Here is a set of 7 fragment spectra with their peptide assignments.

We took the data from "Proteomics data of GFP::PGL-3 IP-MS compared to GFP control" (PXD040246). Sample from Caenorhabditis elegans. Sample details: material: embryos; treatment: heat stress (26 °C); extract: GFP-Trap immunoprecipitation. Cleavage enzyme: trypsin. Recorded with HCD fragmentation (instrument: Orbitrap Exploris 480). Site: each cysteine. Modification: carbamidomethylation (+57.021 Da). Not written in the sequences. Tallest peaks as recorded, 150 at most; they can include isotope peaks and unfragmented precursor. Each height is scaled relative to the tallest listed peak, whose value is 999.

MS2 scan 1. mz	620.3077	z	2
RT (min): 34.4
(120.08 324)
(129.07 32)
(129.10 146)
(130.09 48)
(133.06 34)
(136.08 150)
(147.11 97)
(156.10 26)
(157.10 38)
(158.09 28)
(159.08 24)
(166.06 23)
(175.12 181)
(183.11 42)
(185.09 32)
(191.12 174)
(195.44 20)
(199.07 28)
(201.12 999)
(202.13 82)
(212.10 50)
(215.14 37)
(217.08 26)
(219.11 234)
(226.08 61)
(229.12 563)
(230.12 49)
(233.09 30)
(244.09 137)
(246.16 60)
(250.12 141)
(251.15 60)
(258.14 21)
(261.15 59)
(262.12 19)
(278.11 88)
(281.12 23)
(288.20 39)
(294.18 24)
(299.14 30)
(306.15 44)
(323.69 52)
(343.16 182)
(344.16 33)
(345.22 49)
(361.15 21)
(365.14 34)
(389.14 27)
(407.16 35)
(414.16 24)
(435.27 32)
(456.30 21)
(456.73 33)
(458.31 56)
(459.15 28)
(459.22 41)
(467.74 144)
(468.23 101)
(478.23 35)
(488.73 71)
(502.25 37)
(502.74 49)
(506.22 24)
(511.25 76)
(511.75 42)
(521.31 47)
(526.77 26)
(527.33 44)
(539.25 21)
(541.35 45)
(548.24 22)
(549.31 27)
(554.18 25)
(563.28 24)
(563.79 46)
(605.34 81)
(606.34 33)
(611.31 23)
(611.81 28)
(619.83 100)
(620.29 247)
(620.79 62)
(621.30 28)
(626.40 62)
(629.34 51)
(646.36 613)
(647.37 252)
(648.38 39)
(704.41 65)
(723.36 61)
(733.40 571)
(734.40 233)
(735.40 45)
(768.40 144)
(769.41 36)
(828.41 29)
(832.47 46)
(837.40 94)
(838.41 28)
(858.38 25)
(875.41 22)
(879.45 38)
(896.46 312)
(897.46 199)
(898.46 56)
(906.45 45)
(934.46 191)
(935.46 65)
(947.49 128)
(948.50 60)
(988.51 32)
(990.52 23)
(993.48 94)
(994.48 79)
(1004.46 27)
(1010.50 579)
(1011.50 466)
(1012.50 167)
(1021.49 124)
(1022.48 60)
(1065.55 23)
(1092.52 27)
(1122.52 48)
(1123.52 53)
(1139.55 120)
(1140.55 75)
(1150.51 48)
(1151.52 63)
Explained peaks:
175.12  y1
288.20  y2
435.27  y3
549.31  y4
646.36  y5
323.69  y5++
733.40  y6
896.46  y7
1010.50  y8
1139.55  y9
229.12  b2
343.16  b3
506.22  b4
158.09  y1-NH3
629.34  y5-NH3
879.45  y7-NH3
993.48  y8-NH3
1122.52  y9-NH3
201.12  a2
478.23  a4
611.31  precursor-NH3++
157.10  internal SP-CO
185.09  internal SP
212.10  internal PN
226.08  internal EN-H2O
244.09  internal EN
250.12  internal NY-CO
278.11  internal NY
365.14  internal NYS
389.14  internal ENY-H2O
407.16  internal ENY
120.08  immonium F
136.08  immonium Y
202.13  a2 isotope
230.12  b2 isotope
344.16  b3 isotope
611.81  precursor-NH3++ isotope
647.37  y5 isotope
648.38  y5 2nd isotope
734.40  y6 isotope
735.40  y6 2nd isotope
897.46  y7 isotope
898.46  y7 2nd isotope
994.48  y8-NH3 isotope
1011.50  y8 isotope
1012.50  y8 2nd isotope
1123.52  y9-NH3 isotope
1140.55  y9 isotope
Best match: VENYSPNFIR via the M+1 peak, fairly confident, 90%
Modifications: none
Stretches of unproven order: none

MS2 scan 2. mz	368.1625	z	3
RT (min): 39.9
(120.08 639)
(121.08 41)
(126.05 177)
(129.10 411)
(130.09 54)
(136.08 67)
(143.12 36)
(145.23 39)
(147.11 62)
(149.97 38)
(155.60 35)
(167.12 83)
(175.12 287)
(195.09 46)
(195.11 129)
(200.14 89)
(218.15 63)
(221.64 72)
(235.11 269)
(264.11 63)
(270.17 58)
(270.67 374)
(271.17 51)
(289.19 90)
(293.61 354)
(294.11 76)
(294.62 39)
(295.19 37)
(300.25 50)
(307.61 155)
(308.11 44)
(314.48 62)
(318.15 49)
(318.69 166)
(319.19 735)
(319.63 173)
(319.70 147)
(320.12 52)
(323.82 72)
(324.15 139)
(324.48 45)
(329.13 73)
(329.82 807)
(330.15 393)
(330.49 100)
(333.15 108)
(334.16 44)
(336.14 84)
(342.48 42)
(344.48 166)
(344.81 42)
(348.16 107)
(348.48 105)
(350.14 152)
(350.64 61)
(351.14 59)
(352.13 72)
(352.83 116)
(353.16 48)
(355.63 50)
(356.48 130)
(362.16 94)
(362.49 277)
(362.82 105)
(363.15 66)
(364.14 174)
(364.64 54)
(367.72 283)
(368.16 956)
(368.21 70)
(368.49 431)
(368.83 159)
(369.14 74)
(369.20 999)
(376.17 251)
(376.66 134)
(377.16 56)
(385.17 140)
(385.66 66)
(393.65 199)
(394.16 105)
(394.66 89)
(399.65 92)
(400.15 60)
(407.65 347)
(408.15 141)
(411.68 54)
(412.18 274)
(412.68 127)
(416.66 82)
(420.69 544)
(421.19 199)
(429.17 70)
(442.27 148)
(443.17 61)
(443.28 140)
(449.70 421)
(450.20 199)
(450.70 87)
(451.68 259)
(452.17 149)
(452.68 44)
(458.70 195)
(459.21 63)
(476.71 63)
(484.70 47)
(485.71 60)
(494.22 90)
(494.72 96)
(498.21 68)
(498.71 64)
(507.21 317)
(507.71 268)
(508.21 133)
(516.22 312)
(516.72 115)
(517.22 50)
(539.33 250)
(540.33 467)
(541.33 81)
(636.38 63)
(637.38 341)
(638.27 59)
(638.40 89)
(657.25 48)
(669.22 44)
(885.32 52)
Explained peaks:
218.15  y2
289.19  y3
264.11  y5++
364.14  y7++
420.69  y8++
494.22  y9++
329.82  y9+++
885.32  b8
507.21  b9++
200.14  y2-H2O
319.63  y6-H2O++
355.63  y7-NH3++
411.68  y8-H2O++
412.18  y8-NH3++
485.71  y9-NH3++
498.21  b9-H2O++
235.11  a2
362.16  precursor-H2O+++
362.49  precursor-NH3+++
368.16  precursor+++
120.08  immonium F
121.08  immonium F isotope
330.15  y9+++ isotope
330.49  y9+++ 2nd isotope
362.82  precursor-NH3+++ isotope
363.15  precursor-NH3+++ 2nd isotope
364.64  y7++ isotope
368.49  precursor+++ isotope
368.83  precursor+++ 2nd isotope
412.68  y8-NH3++ isotope
421.19  y8++ isotope
498.71  b9-H2O++ isotope
507.71  b9++ isotope
508.21  b9++ 2nd isotope
Best match: DFLAEAEAKA with a calcium ion in place of two protons (+37.947 Da); the site is not settled, fairly confident, 90%

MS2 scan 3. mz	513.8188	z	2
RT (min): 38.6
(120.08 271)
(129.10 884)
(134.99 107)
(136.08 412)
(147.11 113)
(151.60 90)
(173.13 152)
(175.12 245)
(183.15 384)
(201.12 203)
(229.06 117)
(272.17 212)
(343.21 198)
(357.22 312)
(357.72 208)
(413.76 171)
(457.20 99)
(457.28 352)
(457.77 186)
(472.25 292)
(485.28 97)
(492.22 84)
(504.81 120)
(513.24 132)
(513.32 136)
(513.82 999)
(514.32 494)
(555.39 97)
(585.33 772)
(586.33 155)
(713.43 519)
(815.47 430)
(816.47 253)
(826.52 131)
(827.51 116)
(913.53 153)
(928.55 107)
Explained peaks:
175.12  y1
272.17  y2
343.21  y3
472.25  y4
585.33  y5
713.43  y6
357.22  y6++
826.52  y7
413.76  y7++
913.53  y8
457.28  y8++
201.12  b2
555.39  b5
173.13  a2
504.81  precursor-H2O++
513.82  precursor++
357.72  y6++ isotope
457.77  y8++ isotope
586.33  y5 isotope
Best match: ISLKLEAPR, confident, 99%
Modifications: none
Specificity: one end was not made by the enzyme
Stretches of unproven order: none

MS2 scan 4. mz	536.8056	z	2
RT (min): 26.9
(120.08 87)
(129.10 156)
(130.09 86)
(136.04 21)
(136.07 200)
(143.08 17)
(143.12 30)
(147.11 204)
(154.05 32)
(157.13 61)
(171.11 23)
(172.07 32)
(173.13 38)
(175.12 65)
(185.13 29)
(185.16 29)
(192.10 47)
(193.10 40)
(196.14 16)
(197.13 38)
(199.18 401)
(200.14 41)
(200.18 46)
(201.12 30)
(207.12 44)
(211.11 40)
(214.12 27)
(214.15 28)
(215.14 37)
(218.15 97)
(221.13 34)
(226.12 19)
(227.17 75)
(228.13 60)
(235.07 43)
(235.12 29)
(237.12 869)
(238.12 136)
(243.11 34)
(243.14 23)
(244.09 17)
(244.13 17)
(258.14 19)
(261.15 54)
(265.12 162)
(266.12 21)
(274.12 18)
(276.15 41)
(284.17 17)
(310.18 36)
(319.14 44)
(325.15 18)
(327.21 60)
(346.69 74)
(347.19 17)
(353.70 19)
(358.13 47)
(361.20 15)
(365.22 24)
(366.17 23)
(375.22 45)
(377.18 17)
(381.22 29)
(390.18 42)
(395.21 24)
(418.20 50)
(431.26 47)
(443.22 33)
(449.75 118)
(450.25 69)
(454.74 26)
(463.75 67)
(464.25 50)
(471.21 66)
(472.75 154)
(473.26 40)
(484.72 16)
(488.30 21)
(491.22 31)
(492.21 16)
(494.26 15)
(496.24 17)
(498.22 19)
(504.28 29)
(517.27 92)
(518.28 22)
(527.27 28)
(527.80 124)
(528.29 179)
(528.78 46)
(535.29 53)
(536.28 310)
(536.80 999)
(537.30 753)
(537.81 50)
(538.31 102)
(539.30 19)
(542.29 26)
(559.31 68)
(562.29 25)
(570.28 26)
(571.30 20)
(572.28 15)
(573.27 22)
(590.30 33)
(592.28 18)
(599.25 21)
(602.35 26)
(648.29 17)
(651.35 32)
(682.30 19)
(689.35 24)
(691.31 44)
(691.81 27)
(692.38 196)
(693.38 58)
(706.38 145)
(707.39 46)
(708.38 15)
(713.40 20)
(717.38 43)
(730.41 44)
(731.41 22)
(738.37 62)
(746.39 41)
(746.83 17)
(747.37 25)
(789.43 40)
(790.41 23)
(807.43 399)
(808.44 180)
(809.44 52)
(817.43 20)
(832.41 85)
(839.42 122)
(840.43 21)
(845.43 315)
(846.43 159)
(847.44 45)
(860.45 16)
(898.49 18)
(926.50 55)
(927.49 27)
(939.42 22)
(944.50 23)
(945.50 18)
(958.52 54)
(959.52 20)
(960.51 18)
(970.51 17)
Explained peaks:
147.11  y1
276.15  y2
375.22  y3
488.30  y4
602.35  y5
730.41  y6
845.43  y7
958.52  y8
227.17  b2
129.10  y1-H2O
130.09  y1-NH3
258.14  y2-H2O
199.18  a2
527.80  precursor-NH3++
358.13  internal DQN
471.21  internal IDQN
200.18  a2 isotope
731.41  y6 isotope
846.43  y7 isotope
847.44  y7 2nd isotope
959.52  y8 isotope
Best match: LIDQNIVEK via the M+1 peak, confident, 99%
Modifications: none
Stretches of unproven order: none

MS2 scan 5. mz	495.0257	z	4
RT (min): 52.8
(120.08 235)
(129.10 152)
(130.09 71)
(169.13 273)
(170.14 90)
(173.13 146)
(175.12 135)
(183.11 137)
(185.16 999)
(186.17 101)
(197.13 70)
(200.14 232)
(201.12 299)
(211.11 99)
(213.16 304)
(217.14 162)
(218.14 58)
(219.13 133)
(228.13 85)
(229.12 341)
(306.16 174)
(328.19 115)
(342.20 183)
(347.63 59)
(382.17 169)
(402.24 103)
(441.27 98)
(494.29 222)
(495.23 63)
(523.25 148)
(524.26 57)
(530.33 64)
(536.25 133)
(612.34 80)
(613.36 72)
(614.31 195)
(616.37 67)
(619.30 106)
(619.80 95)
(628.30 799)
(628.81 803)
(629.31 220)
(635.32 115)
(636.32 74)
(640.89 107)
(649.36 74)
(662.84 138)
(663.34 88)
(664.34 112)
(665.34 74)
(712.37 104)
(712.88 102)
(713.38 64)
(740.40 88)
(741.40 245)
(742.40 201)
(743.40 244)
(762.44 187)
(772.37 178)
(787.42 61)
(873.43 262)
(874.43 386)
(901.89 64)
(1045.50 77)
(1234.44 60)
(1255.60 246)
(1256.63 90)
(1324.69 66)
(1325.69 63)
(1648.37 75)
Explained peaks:
175.12  y1
306.16  y2
536.25  y4
635.32  y5
772.37  y6
873.43  y7
1045.50  y9
523.25  y9++
614.31  y11++
1324.69  y12
662.84  y12++
712.37  y13++
213.16  b2
441.27  b4
185.16  a2
328.19  internal VLD
342.20  internal LDI
186.17  a2 isotope
636.32  y5 isotope
663.34  y12++ isotope
712.88  y13++ isotope
713.38  y13++ 2nd isotope
1325.69  y12 isotope
Best match: LVLDIVPT(-18.01)VATTHVTEMR, fairly confident, 85% / another sequence or form, doubtful, 15%
Modifications: dehydration on T8
Stretches of unproven order: L1-V2, L3-D4, T8-V9, A10-T11, T15-E16

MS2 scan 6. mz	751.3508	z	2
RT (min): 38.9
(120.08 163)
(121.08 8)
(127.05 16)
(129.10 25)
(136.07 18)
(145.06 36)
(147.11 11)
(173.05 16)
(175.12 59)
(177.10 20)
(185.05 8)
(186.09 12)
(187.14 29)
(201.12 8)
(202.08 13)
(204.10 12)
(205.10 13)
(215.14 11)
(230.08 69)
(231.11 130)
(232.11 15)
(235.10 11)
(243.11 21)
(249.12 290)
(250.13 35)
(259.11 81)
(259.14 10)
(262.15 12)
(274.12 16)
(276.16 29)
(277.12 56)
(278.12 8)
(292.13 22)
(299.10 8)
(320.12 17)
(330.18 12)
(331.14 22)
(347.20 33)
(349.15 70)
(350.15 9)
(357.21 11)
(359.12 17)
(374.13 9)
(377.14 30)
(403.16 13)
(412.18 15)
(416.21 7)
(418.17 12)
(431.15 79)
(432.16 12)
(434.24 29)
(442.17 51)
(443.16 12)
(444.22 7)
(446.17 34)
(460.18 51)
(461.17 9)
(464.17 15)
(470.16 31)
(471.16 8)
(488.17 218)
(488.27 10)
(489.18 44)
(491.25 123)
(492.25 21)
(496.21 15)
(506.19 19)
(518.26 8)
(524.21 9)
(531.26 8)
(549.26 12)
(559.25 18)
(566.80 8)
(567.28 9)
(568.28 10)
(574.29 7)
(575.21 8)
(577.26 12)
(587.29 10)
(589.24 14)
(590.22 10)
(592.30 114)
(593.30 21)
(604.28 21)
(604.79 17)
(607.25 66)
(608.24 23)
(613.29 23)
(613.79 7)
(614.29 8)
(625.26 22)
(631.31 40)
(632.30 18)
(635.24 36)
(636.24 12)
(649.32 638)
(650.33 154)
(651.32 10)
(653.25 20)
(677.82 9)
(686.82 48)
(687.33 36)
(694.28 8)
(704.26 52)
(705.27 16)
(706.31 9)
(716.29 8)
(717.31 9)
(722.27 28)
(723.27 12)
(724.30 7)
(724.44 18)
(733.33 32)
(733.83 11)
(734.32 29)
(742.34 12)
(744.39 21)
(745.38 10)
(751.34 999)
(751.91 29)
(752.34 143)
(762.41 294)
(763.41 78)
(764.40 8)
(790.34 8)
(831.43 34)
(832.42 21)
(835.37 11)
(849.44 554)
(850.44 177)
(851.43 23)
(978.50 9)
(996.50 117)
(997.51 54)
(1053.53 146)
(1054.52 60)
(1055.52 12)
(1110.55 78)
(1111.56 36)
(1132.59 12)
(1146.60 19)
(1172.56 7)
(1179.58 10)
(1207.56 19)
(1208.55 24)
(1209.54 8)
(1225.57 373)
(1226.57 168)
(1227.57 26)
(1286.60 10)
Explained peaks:
175.12  y1
276.16  y2
347.20  y3
434.24  y4
491.25  y5
592.30  y6
649.32  y7
762.41  y8
849.44  y9
996.50  y10
1053.53  y11
1110.55  y12
1225.57  y13
613.29  y13++
686.82  y14++
277.12  b2
506.19  b5
653.25  b6
259.14  y2-NH3
330.18  y3-NH3
574.29  y6-H2O
631.31  y7-H2O
632.30  y7-NH3
744.39  y8-H2O
745.38  y8-NH3
831.43  y9-H2O
416.21  y9-H2O++
978.50  y10-H2O
518.26  y11-H2O++
1207.56  y13-H2O
1208.55  y13-NH3
604.28  y13-H2O++
677.82  y14-H2O++
259.11  b2-H2O
374.13  b3-H2O
431.15  b4-H2O
488.17  b5-H2O
635.24  b6-H2O
722.27  b7-H2O
249.12  a2
625.26  a6
742.34  precursor-H2O++
751.34  precursor++
127.05  internal GS-H2O
145.06  internal GS
173.05  internal N(+0.98)G
177.10  internal GF-CO
201.12  internal SL
205.10  internal GF
230.08  internal N(+0.98)GG
274.12  internal GFS-H2O
292.13  internal GFS
320.12  internal FN(+0.98)G
349.15  internal GGFS
377.14  internal FN(+0.98)GG
120.08  immonium F
121.08  immonium F isotope
250.13  a2 isotope
278.12  b2 isotope
350.15  internal GGFS isotope
432.16  b4-H2O isotope
489.18  b5-H2O isotope
492.25  y5 isotope
604.79  y13-H2O++ isotope
636.24  b6-H2O isotope
650.33  y7 isotope
651.32  y7 2nd isotope
687.33  y14++ isotope
723.27  b7-H2O isotope
763.41  y8 isotope
850.44  y9 isotope
997.51  y10 isotope
1054.52  y11 isotope
1055.52  y11 2nd isotope
1111.56  y12 isotope
1226.57  y13 isotope
1227.57  y13 2nd isotope
Best match: EFN(+0.98)GGFSLGTGSATR, confident, 99%
Modifications: deamidation on N3
Stretches of unproven order: none

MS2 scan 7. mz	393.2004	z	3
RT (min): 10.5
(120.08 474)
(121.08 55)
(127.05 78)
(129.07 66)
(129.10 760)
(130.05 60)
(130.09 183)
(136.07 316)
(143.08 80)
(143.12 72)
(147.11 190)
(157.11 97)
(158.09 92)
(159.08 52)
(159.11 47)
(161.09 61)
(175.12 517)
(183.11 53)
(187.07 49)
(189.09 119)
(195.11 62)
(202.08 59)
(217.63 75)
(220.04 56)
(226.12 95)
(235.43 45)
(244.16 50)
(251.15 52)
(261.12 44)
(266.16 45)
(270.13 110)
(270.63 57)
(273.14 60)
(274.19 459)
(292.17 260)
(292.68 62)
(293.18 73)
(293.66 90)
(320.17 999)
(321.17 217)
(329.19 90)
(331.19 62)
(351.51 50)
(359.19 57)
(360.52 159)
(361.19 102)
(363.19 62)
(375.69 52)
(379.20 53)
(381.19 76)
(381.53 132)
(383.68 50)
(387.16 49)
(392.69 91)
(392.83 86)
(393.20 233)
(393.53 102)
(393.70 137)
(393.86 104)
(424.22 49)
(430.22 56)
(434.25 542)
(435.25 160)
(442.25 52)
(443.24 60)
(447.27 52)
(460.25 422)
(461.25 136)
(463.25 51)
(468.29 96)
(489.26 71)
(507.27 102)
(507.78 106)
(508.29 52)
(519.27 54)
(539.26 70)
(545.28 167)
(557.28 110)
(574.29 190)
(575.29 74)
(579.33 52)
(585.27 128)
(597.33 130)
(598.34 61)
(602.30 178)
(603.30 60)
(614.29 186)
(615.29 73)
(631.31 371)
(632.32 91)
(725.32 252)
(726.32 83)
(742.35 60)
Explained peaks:
175.12  y1
274.19  y2
460.25  y4
574.29  y5
631.31  y6
320.17  b2
545.28  b4
273.14  b4++
602.30  b5
157.11  y1-H2O
158.09  y1-NH3
614.29  y6-NH3
742.35  y7-NH3
585.27  b5-NH3
292.17  a2
159.08  internal GE-CO
187.07  internal GE
226.12  internal PQ
261.12  internal YP
136.07  immonium Y
321.17  b2 isotope
461.25  y4 isotope
575.29  y5 isotope
603.30  b5 isotope
615.29  y6-NH3 isotope
632.32  y6 isotope
Best match: RYPQGNGEVR via the M+2 peak, fairly confident, 90%
Modifications: none
Stretches of unproven order: R1-Y2, P3-Q4, G7-E8